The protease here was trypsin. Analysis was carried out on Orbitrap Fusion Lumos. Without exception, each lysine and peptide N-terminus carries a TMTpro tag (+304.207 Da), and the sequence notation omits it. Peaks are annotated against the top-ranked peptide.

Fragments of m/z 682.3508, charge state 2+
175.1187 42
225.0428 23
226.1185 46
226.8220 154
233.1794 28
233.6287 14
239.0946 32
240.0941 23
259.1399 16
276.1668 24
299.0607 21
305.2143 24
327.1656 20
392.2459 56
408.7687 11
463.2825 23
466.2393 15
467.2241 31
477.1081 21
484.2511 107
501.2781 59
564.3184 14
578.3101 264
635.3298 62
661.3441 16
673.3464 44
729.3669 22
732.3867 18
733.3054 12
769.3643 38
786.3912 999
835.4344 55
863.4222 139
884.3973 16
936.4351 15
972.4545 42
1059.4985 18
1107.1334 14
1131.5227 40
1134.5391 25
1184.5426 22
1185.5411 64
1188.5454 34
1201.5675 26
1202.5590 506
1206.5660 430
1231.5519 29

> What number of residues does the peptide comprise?
10 residues in total.

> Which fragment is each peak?
175.1187  y1
276.1668  y2
501.2781  y4
729.3669  y6
786.3912  y7
972.4545  y9
392.2459  b1
463.2825  b2
578.3101  b3
635.3298  b4
732.3867  b5
863.4222  b6
259.1399  y2-NH3
484.2511  y4-NH3
769.3643  y7-NH3
884.3973  y8-NH3
835.4344  a6
673.3464  p-H2O²⁺
226.1185  internal PQ
327.1656  internal PQT
305.2143  tag ion

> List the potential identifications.
SADGPMPQTR
Certainty: confident
Next best: none

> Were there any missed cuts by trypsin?
No, none.

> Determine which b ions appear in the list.
b1, b2, b3, b4, b5 and b6.